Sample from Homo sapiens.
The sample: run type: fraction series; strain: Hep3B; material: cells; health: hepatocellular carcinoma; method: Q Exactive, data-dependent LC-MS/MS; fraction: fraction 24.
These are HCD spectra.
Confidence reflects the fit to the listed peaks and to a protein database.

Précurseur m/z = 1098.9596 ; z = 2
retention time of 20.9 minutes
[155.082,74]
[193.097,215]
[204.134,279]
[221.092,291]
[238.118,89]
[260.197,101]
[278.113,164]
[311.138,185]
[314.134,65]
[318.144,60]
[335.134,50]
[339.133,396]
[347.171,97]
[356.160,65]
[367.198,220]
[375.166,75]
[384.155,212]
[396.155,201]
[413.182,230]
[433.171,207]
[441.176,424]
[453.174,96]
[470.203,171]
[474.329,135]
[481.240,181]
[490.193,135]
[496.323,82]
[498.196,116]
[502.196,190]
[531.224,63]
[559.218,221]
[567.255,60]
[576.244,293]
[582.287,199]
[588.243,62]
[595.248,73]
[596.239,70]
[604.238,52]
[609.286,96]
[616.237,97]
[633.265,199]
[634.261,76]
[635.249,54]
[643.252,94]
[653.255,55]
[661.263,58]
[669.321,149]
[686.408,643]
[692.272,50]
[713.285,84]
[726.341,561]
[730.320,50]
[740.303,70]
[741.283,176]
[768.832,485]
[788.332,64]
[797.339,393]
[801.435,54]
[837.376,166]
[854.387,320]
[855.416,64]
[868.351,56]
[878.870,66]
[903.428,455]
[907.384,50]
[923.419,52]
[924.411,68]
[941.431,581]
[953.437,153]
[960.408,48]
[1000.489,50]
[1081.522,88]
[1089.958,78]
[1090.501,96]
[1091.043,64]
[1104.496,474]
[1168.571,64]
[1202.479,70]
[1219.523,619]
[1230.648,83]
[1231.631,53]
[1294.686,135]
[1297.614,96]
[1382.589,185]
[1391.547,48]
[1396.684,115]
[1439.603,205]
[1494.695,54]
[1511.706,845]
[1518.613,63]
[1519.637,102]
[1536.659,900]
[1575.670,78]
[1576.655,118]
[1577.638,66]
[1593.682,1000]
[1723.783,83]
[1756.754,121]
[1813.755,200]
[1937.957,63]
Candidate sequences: {"GYYGYGPGYDYSQGSTNYGK": "confident, 99%"}
Molecular formula: C100H129N23O34 | Monoisotopic mass: 2195.9072 Da | Precursor mass error: -1.2 ppm | From protein: Heterogeneous nuclear ribonucleoprotein A/B (HNRNPAB, Q99729) | Location: 299-318 | Neutral mass: 2195.905 Da
Assignments: 155.082 (int GP) | 193.097 (a2) | 204.134 (y2) | 221.092 (b2) | 278.113 (int NY) | 318.144 (int YGP) | 335.134 (int NYG) | 356.160 (a3) | 367.198 (y3) | 375.166 (int GYGP) | 384.155 (b3) | 413.182 (a4) | 433.171 (int PGYD) | 441.176 (b4) | 481.240 (y4) | 576.244 (a5) | 582.287 (y5) | 596.239 (int PGYDY) | 604.238 (b5) | 633.265 (a6) | 643.252 (b6-H2O) | 661.263 (b6) | 669.321 (y6) | 726.341 (y7) | 740.303 (b7-H2O) | 768.832 (y14++) | 788.332 (y15-H2O++) | 797.339 (y15++) | 837.376 (y8-NH3) | 878.870 (y16++) | 907.384 (y17++) | 923.419 (y9-H2O) | 924.411 (y9-NH3) | 941.431 (y9) | 1089.958 (p-H2O++) | 1104.496 (y10) | 1219.523 (y11) | 1382.589 (y12) | 1439.603 (y13) | 1519.637 (y14-NH3) | 1536.659 (y14) | 1575.670 (y15-H2O) | 1576.655 (y15-NH3) | 1593.682 (y15) | 1756.754 (y16) | 1813.755 (y17)